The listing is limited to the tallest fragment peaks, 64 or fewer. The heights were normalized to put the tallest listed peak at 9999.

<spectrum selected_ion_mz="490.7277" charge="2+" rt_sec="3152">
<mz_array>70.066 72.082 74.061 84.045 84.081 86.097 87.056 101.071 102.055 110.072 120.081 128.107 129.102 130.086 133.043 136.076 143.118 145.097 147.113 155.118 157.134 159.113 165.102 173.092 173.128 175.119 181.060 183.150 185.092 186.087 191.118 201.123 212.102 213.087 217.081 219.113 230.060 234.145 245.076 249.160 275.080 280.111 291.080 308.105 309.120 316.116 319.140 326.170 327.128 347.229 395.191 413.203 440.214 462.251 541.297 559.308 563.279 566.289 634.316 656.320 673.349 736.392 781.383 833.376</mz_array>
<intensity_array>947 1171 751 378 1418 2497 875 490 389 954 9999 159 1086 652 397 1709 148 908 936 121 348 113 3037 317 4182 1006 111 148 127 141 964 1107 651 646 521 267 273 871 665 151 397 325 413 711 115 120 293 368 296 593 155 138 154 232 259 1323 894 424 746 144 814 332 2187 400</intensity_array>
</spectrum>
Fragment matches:
imm. F 120.081
imm. L/I 86.097
imm. K-NH3 84.081
y5 559.308
y1-H2O 129.102
imm. P 70.066
y1 147.113
imm. N 87.056
y2 234.145
y6 673.349
b2 308.105
y1-NH3 130.086
y3 347.229
y7 833.376
imm. C(cam) 133.043
internal-PDL 326.170
a2 280.111
internal-NPD 327.128
y5-H2O 541.297
y4 462.251
internal-NPDL 440.214
y6-NH3 656.320
internal-PDLS 413.203
Match: FC[+57.0215]NPDLSK (prob. 99%)
PTMs: carbamidomethylation on C2 | Chemical formula: C42H65N11O14S | Calculated monoisotopic mass: 979.4433 Da | Mass error: -2.5 ppm | Intensity explained: 48% | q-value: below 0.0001 | Order not fixed by the main ion series: none

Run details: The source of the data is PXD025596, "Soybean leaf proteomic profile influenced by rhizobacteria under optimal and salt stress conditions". Origin (species): Glycine max. The sample: material: leaf; setting: growth chamber, vermiculite; time: 28 days after planting. Protease: trypsin. The measurements were made on Q Exactive HF.